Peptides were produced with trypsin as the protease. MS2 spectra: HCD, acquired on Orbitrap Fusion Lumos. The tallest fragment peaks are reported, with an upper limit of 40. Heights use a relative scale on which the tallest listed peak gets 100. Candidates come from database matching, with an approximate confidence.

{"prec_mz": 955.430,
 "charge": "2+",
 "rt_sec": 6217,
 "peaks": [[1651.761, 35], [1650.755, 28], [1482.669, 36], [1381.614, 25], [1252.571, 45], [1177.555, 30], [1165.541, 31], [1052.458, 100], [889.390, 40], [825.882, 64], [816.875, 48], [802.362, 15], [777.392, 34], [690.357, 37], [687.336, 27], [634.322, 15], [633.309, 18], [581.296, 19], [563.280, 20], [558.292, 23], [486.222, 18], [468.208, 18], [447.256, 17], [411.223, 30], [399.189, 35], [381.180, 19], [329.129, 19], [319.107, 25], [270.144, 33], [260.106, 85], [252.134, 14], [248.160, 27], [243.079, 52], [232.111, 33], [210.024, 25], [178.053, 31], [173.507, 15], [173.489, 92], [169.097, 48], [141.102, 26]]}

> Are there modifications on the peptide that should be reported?
Yes (carbamidomethylation on C2).

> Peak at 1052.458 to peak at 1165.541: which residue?
A residue mass of 113.084, that of leucine or isoleucine (L/I), matches the observed gap of 113.083.

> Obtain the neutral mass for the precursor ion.
1908.845 Da; that is (m/z − 1.00728) times 2.

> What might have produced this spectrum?
VC[Carbamidomethyl]PATESIYSDEFYTK
Confidence in the match: confident

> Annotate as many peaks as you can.
248.160 y2
411.223 y3
558.292 y4
687.336 y5
802.362 y6
889.390 y7
1052.458 y8
1165.541 y9
1252.571 y10
1381.614 y11
1482.669 y12
1650.755 y14
825.882 y14 2+
260.106 b2
816.875 y14-H2O 2+
232.111 a2
141.102 internal PA-CO
169.097 internal PA
252.134 internal PAT-H2O
270.144 internal PAT
329.129 internal C[Carbamidomethyl]PA
399.189 internal PATE
486.222 internal PATES
1651.761 y14 13C

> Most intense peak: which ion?
m/z 1052.458 is due to y8, that is, the last 8 residues (YSDEFYTK), charge 1+.

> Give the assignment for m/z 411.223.
The signal at m/z 411.223 corresponds to y3, namely the last 3 residues (YTK), charge 1+.

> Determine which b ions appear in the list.
b2.

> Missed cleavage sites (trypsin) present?
Count: 0.